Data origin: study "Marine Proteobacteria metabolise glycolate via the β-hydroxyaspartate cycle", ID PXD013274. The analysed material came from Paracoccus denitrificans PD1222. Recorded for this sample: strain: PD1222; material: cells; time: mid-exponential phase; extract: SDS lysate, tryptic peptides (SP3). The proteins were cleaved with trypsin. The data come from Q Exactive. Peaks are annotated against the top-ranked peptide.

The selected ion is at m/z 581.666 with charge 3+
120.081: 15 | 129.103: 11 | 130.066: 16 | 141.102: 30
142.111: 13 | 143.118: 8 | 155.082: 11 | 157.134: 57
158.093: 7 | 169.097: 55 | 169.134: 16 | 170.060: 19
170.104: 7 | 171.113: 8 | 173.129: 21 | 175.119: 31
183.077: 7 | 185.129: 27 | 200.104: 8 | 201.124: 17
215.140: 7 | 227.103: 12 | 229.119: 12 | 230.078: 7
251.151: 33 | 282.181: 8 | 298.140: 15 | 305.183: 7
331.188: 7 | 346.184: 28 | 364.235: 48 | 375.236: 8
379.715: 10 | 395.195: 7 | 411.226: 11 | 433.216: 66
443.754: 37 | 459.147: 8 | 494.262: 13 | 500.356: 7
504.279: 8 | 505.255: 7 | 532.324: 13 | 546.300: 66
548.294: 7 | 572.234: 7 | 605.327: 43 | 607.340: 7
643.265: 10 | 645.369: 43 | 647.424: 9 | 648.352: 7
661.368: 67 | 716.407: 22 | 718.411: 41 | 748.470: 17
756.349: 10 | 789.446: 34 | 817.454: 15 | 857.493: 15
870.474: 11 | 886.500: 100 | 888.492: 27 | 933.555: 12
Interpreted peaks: 158.09 is y1-NH3, 175.12 is y1, 251.15 is b2, 282.18 is internal LPA, 298.14 is internal PAE, 331.19 is b6 2+, 364.24 is b3, 375.24 is y3, 379.72 is b7 2+, 395.20 is internal PAEP, 411.23 is internal LPAE, 443.75 is y8 2+, 494.26 is internal PAEPV, 504.28 is y4, 532.32 is b5, 605.33 is y5, 661.37 is b6, 718.41 is y6, 789.45 is y7, 857.49 is b8, 886.50 is y8
Interpretation: LHLPAEPVPAITETVR (prob. 99%)
Mods: none | Chemical formula: C79H131N21O23 | Theoretical neutral mass: 1741.9727 Da | Matched intensity: 42% | Bonds covered: 12 of 15 | Organism: Paracoccus denitrificans | Order not shown by the fragments: L1-H2, P4-A5, T14-V15
Likely interfering peptide: AINDNDLVATAVLSGNR (3+, m/z 581.64): 185.13 is b2, 346.18 is y3, 433.22 is y4, 546.30 is y5, 645.37 is y6, 716.41 is y7, 756.35 is b7, 817.45 is y8, 888.49 is y9